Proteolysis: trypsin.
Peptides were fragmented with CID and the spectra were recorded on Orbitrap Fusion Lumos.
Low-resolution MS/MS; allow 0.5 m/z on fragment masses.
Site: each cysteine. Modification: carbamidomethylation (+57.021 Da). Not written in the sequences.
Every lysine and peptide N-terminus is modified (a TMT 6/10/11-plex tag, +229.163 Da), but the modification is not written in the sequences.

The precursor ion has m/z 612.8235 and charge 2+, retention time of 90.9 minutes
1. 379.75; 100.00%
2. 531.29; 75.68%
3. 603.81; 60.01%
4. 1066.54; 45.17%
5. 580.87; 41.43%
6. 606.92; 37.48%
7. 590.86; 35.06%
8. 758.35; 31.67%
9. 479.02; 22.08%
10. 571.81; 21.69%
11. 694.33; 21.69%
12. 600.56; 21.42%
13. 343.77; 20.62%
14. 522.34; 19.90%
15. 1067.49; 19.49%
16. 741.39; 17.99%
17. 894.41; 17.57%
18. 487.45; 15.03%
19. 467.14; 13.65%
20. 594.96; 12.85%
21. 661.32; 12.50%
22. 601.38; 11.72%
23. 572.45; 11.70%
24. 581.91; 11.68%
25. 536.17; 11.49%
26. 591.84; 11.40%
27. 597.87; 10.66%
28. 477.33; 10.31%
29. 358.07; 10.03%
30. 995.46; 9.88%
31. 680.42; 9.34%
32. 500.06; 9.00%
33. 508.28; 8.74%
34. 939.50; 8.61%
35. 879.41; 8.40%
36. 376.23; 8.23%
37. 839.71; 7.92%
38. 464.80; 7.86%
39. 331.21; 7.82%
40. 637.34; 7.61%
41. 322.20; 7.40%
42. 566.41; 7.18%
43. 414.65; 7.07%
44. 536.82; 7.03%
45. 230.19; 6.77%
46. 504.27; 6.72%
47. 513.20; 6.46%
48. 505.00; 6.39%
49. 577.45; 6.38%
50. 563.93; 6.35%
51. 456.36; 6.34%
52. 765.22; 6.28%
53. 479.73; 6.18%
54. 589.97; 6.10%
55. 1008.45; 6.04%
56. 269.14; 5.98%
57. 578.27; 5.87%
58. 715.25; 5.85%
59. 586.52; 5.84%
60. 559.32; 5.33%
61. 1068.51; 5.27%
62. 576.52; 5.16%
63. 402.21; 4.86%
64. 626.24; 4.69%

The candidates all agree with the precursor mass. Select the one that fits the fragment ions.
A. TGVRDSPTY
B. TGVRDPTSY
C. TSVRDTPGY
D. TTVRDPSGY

Option B.

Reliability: 99%
Peak assignments: 269.14 y2 | 331.21 b1 | 379.75 b5++ | 467.14 y4 | 522.34 b8++ | 603.81 parent-H2O++ | 626.24 b4-NH3 | 741.39 b5-NH3 | 758.35 b5 | 894.41 y8 | 939.50 b7-NH3